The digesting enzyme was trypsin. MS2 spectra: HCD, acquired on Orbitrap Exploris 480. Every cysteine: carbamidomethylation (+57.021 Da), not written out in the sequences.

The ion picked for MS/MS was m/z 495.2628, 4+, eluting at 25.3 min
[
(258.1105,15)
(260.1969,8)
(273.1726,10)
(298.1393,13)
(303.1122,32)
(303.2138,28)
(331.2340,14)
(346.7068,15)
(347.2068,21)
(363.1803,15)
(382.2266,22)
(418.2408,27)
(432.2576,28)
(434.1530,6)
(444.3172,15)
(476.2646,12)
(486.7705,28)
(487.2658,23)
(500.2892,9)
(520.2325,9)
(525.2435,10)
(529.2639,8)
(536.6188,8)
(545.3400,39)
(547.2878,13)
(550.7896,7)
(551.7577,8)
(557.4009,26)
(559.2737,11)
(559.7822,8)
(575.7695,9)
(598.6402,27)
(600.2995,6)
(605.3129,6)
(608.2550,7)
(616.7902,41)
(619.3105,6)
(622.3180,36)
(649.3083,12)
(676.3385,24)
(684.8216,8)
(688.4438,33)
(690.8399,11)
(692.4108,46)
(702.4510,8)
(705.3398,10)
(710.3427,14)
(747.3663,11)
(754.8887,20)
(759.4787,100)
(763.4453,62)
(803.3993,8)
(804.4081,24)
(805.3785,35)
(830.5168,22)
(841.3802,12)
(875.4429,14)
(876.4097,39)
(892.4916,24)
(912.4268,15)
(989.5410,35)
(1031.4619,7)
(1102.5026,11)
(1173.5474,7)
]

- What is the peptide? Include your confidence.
  IAGEVKDFEPEAFIEKR, probability 0.99

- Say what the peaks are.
  763.4453: y6
692.4108: y5
545.3400: y4
622.3180: y16^3
989.5410: y8
303.2138: y2
432.2576: y3
598.6402: y15^3
892.4916: y7
382.2266: y6^2
754.8887: y12^2
258.1105: internal AGE
346.7068: y5^2
298.1393: internal PEA
690.8399: y11^2
273.1726: y4^2
536.6188: y13^3
550.7896: y9-H2O^2
Probable co-eluting peptide: CAAMILALK [z=2] - y2 260.1969, b3 303.1122, y3 331.2340, b4 434.1530, y4 444.3172, y5 557.4009, y6 688.4438, y7 759.4787, y8 830.5168